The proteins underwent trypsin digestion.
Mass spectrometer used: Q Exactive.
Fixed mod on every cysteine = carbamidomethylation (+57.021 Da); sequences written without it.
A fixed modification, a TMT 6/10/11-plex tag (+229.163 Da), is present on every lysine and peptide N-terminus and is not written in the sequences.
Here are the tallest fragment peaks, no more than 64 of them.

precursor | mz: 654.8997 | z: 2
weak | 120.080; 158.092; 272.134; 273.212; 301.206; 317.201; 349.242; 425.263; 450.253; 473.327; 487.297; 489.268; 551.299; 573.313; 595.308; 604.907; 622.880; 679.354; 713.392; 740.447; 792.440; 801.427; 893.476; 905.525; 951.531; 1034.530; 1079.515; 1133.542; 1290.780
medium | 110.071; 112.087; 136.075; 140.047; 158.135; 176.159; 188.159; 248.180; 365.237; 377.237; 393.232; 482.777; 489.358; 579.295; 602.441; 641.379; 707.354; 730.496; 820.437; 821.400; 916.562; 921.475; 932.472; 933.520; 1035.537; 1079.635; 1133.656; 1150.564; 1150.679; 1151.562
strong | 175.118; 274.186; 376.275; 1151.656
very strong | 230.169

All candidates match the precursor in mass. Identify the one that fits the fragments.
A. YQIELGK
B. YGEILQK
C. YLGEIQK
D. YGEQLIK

D
Matches among the b and y ions: 4 for A, 7 for B, 4 for C and 11 for D.

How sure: very high, 99%
Identified fragments:
y1 376.275
y2 489.358
y3 602.441
y4 730.496
y6 916.562
b1 393.232
b2 450.253
b3 579.295
b4 707.354
b5 820.437
b6 933.520
a1 365.237
a3 551.299
a4 679.354
a5 792.440
a6 905.525
immonium Y 136.075
cleaved tag 230.169